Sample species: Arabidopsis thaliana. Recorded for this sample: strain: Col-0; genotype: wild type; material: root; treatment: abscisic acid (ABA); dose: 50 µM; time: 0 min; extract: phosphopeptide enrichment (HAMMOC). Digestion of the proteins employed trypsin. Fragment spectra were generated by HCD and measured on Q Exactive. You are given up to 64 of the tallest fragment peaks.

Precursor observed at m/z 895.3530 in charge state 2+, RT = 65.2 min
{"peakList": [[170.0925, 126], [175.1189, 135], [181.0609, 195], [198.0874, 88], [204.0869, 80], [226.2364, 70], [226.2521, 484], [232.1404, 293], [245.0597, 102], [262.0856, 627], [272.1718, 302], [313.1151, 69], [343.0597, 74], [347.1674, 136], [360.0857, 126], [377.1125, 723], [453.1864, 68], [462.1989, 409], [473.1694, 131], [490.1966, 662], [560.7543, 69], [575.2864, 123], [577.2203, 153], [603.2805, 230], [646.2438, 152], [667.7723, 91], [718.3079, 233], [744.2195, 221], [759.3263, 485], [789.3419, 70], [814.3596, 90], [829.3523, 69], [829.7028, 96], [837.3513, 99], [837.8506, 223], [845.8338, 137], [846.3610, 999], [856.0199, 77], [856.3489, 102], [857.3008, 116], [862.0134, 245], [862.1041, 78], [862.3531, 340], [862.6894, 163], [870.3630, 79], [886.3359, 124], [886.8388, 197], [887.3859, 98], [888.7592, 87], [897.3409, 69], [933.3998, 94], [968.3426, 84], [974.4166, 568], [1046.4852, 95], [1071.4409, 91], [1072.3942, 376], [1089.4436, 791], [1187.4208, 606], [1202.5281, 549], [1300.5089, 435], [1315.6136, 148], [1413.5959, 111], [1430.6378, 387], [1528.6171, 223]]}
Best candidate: NM[Oxidation]DLLDSQLS[Phospho]DDDGR
Assignment confidence: 99%
PTMs: oxidation on M2 and phosphorylation on S10 | Monoisotopic mass: 1788.6873 Da | Precursor error: +2.3 ppm | Share of listed intensity explained: 75% | Bonds covered: 12 of 14 | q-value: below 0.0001
Peak assignments: 846.3610 (prec-H3PO4^2+), 1089.4436 (y10-H3PO4), 377.1125 (b3), 490.1966 (b4), 262.0856 (b2), 1187.4208 (y10), 974.4166 (y9-H3PO4), 1202.5281 (y11-H3PO4), 759.3263 (y7-H3PO4), 1300.5089 (y11), 462.1989 (y4), 1430.6378 (y13-H3PO4), 1072.3942 (y9), 232.1404 (y2), 718.3079 (b6), 603.2805 (b5), 1528.6171 (y13), 744.2195 (y6), 886.8388 (prec-NH3^2+), 577.2203 (y5), 646.2438 (y6-H3PO4), 1315.6136 (y12-H3PO4), 347.1674 (y3), 175.1189 (y1), 473.1694 (b4-NH3), 360.0857 (b3-NH3), 575.2864 (a5), 857.3008 (y7), 1413.5959 (y12), 245.0597 (b2-NH3), 887.3859 (y8-H3PO4), 1046.4852 (b9), 933.3998 (b8), 198.0874 (b2-CH4SO), 968.3426 (y8-NH3), 789.3419 (y14-H3PO4^2+), 313.1151 (b3-CH4SO)